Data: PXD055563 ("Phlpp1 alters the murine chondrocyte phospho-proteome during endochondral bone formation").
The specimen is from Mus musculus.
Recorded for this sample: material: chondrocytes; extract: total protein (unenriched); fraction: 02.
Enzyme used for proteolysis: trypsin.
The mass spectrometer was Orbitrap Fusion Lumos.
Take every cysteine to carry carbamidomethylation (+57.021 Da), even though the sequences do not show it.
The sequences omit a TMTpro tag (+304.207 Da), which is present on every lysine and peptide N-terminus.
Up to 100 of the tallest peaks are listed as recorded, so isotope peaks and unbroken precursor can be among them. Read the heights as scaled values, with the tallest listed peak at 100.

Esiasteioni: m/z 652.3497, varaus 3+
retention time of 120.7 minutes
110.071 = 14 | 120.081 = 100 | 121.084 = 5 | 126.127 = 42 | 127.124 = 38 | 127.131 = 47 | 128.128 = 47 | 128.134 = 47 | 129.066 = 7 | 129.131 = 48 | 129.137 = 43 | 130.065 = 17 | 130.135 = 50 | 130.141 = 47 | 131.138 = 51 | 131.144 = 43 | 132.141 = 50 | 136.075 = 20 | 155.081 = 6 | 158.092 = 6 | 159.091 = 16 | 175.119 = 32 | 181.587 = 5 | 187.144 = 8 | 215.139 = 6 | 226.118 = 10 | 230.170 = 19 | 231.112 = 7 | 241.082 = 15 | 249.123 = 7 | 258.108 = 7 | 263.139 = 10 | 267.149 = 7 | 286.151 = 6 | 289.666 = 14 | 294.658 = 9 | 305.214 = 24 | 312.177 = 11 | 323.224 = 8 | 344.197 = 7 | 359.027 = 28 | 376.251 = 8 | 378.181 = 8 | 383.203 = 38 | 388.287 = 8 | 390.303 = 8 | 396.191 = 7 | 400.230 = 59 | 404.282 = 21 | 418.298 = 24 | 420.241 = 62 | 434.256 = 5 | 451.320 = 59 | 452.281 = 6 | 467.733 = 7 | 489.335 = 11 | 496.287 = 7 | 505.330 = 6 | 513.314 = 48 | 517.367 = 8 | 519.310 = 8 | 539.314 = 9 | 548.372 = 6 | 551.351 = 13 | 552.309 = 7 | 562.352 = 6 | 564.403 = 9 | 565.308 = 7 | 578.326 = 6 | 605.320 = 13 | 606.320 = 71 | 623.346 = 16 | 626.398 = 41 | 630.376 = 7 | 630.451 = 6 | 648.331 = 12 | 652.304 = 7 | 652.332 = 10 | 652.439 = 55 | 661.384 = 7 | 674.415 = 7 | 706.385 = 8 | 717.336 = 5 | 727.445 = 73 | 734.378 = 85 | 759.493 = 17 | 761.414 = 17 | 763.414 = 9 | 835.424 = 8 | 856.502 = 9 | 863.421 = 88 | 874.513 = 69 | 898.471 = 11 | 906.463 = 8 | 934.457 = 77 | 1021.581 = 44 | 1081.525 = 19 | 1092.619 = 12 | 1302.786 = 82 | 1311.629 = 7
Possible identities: {"DWQEAFFTILPQR": "99%"}
Error: -0.0 ppm
Share of listed intensity explained: 70%
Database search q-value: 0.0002
From protein: tRNA methyltransferase 10 homolog A (Trmt10a, Q8C1Z8)
Residues: 262-274
Protein's organism: Mus musculus
Stretches of unproven order: P11-Q12
Explained peaks: y1 at 175.119; y3 at 400.230; y4 at 513.314; y5 at 626.398; y6 at 727.445; y7 at 874.513; y8 at 1021.581; y9 at 1092.619; b1 at 420.241; b2 at 606.320; b3 at 734.378; b4 at 863.421; b5 at 934.457; b6 at 1081.525; y1-NH3 at 158.092; y2-NH3 at 286.151; y3-NH3 at 383.203; y4-NH3 at 496.287; y7-H2O at 856.502; b8-H2O at 1311.629; a2 at 578.326; a3 at 706.385; a4 at 835.424; a5 at 906.463; int(TI-CO) at 187.144; int(TI) at 215.139; int(PQ) at 226.118; int(FT-H2O) at 231.112; int(FT) at 249.123; int(QE) at 258.108; int(FFT-H2O) at 378.181; int(FFT) at 396.191; immonium F at 120.081; immonium W at 159.091; whole tag at 305.214; tag reporter at 126.127; tag reporter at 127.124; tag reporter at 127.131; tag reporter at 128.128; tag reporter at 128.134; tag reporter at 129.131; tag reporter at 129.137; tag reporter at 130.135; tag reporter at 130.141; tag reporter at 131.138; tag reporter at 131.144; tag reporter at 132.141; immonium F 13C at 121.084